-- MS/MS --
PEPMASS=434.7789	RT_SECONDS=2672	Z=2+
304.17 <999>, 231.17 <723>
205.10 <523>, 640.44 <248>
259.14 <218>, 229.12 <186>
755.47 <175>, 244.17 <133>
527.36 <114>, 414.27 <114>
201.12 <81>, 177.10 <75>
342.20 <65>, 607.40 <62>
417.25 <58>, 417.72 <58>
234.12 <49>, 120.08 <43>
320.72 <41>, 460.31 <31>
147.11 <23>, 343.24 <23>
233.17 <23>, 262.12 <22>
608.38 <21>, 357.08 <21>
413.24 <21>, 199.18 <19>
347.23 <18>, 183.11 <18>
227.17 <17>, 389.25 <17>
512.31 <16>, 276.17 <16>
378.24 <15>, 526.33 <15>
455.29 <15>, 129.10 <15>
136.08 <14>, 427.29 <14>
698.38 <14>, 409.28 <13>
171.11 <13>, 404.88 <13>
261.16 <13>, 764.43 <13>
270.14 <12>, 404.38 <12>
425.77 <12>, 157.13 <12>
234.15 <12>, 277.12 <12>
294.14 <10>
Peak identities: 147.11 is y_1; 244.17 is y_2; 343.24 is y_3; 414.27 is y_4; 527.36 is y_5; 640.44 is y_6; 320.72 is y_6++; 755.47 is y_7; 378.24 is y_7++; 229.12 is b_2; 342.20 is b_3; 455.29 is b_4; 526.33 is b_5; 129.10 is y_1-H2O; 201.12 is a_2; 427.29 is a_4; 413.24 is internal DLLA
Leading candidate: LDLLAVPK 0.99
Mods: none
Elemental formula: C41H73N9O11
Cleavages seen: 7 of 7
Measured neutral mass: 867.543 Da
Residues the ladder does not order: none

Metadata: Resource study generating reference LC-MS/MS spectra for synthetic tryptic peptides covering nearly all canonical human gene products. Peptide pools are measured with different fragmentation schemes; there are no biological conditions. Recorded for this sample: run type: standard. Fragmentation method: HCD. No biological sample was used; the peptides were synthesised.